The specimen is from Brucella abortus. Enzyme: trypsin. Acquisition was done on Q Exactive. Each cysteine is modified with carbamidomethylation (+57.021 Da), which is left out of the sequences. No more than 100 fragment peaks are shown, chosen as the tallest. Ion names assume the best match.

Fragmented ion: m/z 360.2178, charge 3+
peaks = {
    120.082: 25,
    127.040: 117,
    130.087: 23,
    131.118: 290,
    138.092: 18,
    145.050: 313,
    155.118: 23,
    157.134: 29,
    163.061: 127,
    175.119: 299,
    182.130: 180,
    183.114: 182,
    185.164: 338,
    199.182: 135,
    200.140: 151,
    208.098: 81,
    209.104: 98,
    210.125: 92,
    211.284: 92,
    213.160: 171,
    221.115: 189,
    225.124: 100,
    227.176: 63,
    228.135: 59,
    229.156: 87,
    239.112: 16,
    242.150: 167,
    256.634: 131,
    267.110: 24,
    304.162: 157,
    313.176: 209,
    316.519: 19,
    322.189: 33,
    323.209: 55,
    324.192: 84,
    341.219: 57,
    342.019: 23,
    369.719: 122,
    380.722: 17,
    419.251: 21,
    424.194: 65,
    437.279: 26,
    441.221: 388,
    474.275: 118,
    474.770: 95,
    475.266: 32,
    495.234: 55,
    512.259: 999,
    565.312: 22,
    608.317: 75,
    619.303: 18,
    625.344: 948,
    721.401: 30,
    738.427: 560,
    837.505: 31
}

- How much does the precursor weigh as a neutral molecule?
  1077.632 Da, obtained as 3 × (m/z − 1.00728).

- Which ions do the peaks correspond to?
  175.119 -> y1 +R | 304.162 -> y2 +E | 441.221 -> y3 +H | 221.115 -> y3 2+ | 512.259 -> y4 +A | 256.634 -> y4 2+ | 625.344 -> y5 +L | 313.176 -> y5 2+ | 738.427 -> y6 +L | 369.719 -> y6 2+ | 419.251 -> y7 2+ +V | 242.150 -> b2 +LQ | 341.219 -> b3 +V | 424.194 -> y3-NH3 | 495.234 -> y4-NH3 | 608.317 -> y5-NH3 | 721.401 -> y6-NH3 | 474.275 -> y8-H2O 2+ | 474.770 -> y8-NH3 2+ | 225.124 -> b2-NH3 | 323.209 -> b3-H2O | 324.192 -> b3-NH3 | 437.279 -> b4-NH3 | 185.164 -> int. VL-CO | 199.182 -> int. LL-CO | 200.140 -> int. QV-CO | 209.104 -> int. AH | 213.160 -> int. VL | 227.176 -> int. LL | 228.135 -> int. QV | 239.112 -> int. HE-CO | 267.110 -> int. HE | 322.189 -> int. LAH

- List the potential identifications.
  LQVLLAHER
Confidence in the match: very strong, 99%

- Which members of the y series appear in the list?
  y1, y2, y3, y4, y5, y6 and y7.

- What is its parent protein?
  Cell division topological specificity factor (minE, Q577D5), residues 21 to 29.

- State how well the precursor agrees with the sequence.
  theoretical_mz=360.2171; error=+1.9 ppm.